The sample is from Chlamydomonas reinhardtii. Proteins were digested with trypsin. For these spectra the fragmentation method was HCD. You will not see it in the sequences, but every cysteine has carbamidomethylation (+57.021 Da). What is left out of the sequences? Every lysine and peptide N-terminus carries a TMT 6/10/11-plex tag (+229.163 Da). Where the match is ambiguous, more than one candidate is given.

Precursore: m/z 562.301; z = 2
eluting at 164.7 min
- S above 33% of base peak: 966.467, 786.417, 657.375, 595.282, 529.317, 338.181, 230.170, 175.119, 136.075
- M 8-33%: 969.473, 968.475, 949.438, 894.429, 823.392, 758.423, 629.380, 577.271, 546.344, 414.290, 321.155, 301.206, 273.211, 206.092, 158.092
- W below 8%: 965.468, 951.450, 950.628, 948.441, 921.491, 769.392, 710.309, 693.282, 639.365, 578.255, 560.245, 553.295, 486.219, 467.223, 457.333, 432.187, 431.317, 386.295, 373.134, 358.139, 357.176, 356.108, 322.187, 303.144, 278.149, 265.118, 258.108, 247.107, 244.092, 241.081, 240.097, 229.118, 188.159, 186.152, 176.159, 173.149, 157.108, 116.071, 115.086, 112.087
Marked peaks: b3 529.317 | y2 338.181 | y4 595.282 | y1 175.119 | b5 786.417 | imm Y 136.075 | b4 657.375 | whole tag 230.170 | b1 301.206 | a5 758.423 | y1-NH3 158.092 | y2-NH3 321.155 | b2 414.290 | a1 273.211 | y6 823.392 | a4 629.380 | y4-H2O 577.271 | y4-NH3 578.255 | imm R-NH3 112.087 | y5 710.309 | a2 386.295 | int DQ 244.092 | int QE 258.108 | int DQE 373.134 | b5-NH3 769.392 | int LDQ 357.176 | y3 467.223 | int QE-H2O 240.097 | y5-NH3 693.282 | parent-H2O^2 553.295 | y1-H2O 157.108 | int LDQE 486.219 | b4-H2O 639.365 | int LD 229.118
Interpretation: ALDQEYR (secure)
Molecular formula: C46[13C]4H79N12[15N]O16; Theoretical neutral mass: 1122.5872 Da; Explained intensity: 75%; Cleavages seen: 6 of 6; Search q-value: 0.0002; Protein: PAS domain-containing protein (CHLRE_08g362050v5, A0A2K3DGK9); Location: 2038-2044; Observed mass: 1122.587 Da; Order not fixed by the main ion series: none